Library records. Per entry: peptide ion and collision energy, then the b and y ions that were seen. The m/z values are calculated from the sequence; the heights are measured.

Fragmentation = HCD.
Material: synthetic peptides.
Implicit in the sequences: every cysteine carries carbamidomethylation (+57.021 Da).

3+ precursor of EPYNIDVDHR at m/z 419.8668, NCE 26
156.593;30 = y2 2+
175.119;220 = y1
263.640;200 = y4 2+
312.178;809 = y2
321.154;340 = y5 2+
377.696;390 = y6 2+
427.205;380 = y3
434.717;370 = y7 2+
516.249;310 = y8 2+
526.273;430 = y4
564.775;30 = y9 2+
641.300;999 = y5
754.384;310 = y6
868.427;100 = y7

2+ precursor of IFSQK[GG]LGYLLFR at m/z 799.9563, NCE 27
175.119;140 = y1
261.160;300 = b2
322.187;230 = y2
348.192;80 = b3
435.271;220 = y3
548.355;250 = y4
562.335;140 = y8 2+
626.364;150 = y9 2+
669.880;759 = y10 2+
711.419;160 = y5
718.388;270 = b5
743.414;549 = y11 2+
768.440;999 = y6
831.472;320 = b6
881.524;829 = y7
1051.557;60 = b8
1123.662;460 = y8
1164.641;100 = b9
1251.721;150 = y9
1277.725;90 = b10
1338.753;440 = y10

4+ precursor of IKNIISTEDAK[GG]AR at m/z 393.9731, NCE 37
175.119;549 = y1
242.186;290 = b2
246.156;579 = y2
356.229;559 = b3
469.313;340 = b4
488.294;320 = y3
543.295;50 = b10 2+
559.331;699 = y4
674.358;999 = y5
803.401;689 = y6
904.448;60 = y7

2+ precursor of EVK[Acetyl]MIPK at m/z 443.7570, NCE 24
147.113;80 = y1
229.118;40 = b2
244.166;999 = y2
329.701;170 = y5 2+
357.250;220 = y3
379.236;50 = y6 2+
399.224;40 = b3
488.290;260 = y4
530.264;30 = b4
643.348;10 = b5
658.396;310 = y5
757.464;20 = y6

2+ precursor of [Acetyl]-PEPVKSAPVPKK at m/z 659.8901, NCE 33
147.113;200 = y1
269.113;240 = b2
275.208;130 = y2
366.166;140 = b3
372.261;999 = y3
427.777;70 = y8 2+
471.329;20 = y4
525.837;559 = y10 2+
568.382;160 = y5
639.419;60 = y6
726.451;250 = y7
751.398;200 = b7
854.546;220 = y8
947.520;190 = b9
953.614;60 = y9
1050.667;340 = y10
1179.710;70 = y11

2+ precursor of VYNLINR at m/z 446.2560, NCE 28
175.119;40 = y1
263.139;150 = b2
289.162;70 = y2
377.182;90 = b3
396.722;20 = y6 2+
402.246;190 = y3
490.266;20 = b4
515.330;190 = y4
629.373;999 = y5
792.436;290 = y6

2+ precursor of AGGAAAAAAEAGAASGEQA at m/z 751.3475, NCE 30
129.066;120 = b2
186.087;150 = b3
218.114;999 = y2
257.124;280 = b4
328.162;619 = b5
399.199;899 = b6
470.236;949 = b7
491.210;280 = y5
541.273;699 = b8
562.247;230 = y6
612.310;350 = b9
690.305;240 = y8
741.353;430 = b10
761.342;320 = y9
812.390;290 = b11
869.411;320 = b12
940.448;559 = b13
1011.485;310 = b14

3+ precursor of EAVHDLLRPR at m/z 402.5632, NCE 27
175.119;30 = y1
201.087;80 = b2
271.182;10 = y4 2+
272.172;50 = y2
327.724;280 = y5 2+
385.238;470 = y6 2+
453.767;999 = y7 2+
503.301;490 = y8 2+
516.285;10 = b9 2+
538.820;150 = y9 2+
654.441;20 = y5
769.468;20 = y6

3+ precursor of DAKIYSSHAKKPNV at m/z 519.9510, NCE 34
118.086;54 = y1
187.071;91 = b2
232.129;36 = y2
315.166;91 = b3
329.182;291 = y3
397.238;182 = y7 2+
428.250;145 = b4
440.754;73 = y8 2+
451.722;109 = b8 2+
457.277;91 = y4
484.270;182 = y9 2+
565.801;745 = y10 2+
585.372;109 = y5
591.314;36 = b5
615.336;36 = b11 2+
622.343;999 = y11 2+
656.409;218 = y6
663.862;36 = b12 2+
686.391;272 = y12 2+
721.909;36 = y13 2+
765.378;54 = b7
793.468;36 = y7

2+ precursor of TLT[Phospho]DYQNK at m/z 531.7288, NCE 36
147.113;829 = y1
215.139;80 = b2
261.156;999 = y2
389.214;290 = y3
552.278;939 = y4
667.305;430 = y5

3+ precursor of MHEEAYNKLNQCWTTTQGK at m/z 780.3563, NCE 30
147.113;70 = y1
204.134;250 = y2
269.107;999 = b2
332.193;100 = y3
398.149;310 = b3
433.241;170 = y4
527.192;110 = b4
534.288;160 = y5
558.761;30 = b9 2+
598.229;140 = b5
615.782;30 = b10 2+
635.336;210 = y6
732.867;60 = y12 2+
761.292;110 = b6
789.888;50 = y13 2+
821.415;190 = y7
852.867;30 = b13 2+
871.420;90 = y14 2+
875.335;80 = b7
906.939;80 = y15 2+
971.460;160 = y16 2+
981.446;180 = y8
1003.430;30 = b8
1004.438;30 = b16 2+
1035.981;300 = y17 2+
1104.511;30 = y18 2+
1109.504;80 = y9
1116.514;30 = b9
1223.547;190 = y10
1336.631;80 = y11

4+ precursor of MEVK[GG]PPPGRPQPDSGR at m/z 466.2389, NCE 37
175.119;70 = y1
232.140;10 = y2
261.090;310 = b2
301.652;30 = b4 2+
319.172;400 = y3
350.178;30 = b5 2+
356.184;10 = y10 3+
360.159;50 = b3
388.535;60 = y11 3+
420.886;30 = y12 3+
434.199;20 = y4
456.736;20 = y8 2+
485.247;80 = y9 2+
531.252;80 = y5
533.773;999 = y10 2+
582.299;559 = y11 2+
602.297;50 = b4
630.826;430 = y12 2+
699.349;20 = b5
756.363;210 = y7